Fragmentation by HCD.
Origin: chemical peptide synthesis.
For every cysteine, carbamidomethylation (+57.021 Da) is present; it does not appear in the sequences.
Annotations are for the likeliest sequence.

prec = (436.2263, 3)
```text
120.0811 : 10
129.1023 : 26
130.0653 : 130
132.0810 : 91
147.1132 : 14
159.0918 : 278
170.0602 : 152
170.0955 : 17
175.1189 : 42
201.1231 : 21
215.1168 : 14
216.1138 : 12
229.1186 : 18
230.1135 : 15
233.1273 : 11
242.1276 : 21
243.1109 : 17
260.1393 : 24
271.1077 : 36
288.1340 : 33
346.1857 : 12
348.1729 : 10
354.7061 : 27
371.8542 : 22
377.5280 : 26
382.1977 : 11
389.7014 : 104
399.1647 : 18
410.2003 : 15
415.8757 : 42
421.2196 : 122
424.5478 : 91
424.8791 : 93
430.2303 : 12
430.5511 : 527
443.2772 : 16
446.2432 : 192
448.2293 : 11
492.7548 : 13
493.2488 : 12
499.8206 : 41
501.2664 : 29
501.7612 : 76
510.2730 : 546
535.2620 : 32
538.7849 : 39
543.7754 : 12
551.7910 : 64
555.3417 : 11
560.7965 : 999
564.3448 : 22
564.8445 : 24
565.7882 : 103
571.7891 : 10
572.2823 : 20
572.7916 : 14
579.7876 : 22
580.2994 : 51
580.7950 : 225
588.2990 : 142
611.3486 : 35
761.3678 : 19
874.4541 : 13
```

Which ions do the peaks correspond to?
175.12 -> y1+ +R, 448.23 -> y3+ +SW, 535.26 -> y4+ +S, 346.19 -> y5++ +R, 389.70 -> y6++ +S, 446.24 -> y7++ +L, 510.27 -> y8++ +Q, 560.80 -> y9++ +T, 288.13 -> b2+ +WT, 761.37 -> y6-NH3+, 874.45 -> y7-NH3+, 501.27 -> y8-H2O++, 501.76 -> y8-NH3++, 551.79 -> y9-H2O++, 399.16 -> b3-NH3+, 421.22 -> b7-H2O++, 260.14 -> a2+, 430.55 -> p-NH3+++, 201.12 -> LS internal, 230.11 -> TQ internal, 430.23 -> TQLS internal, 159.09 -> imm W

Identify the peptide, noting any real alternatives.
WTQLSRSSWR - 0.99

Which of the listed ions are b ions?
b2.

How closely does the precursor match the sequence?
The calculated m/z is 436.2265, so the error is -0.6 ppm.

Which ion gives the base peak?
The m/z 560.7965 peak is y9++, meaning the last 9 residues (TQLSRSSWR), charge 2+.

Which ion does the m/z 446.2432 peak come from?
Identity of m/z 446.2432: y7++ - the last 7 residues (LSRSSWR), charge 2+.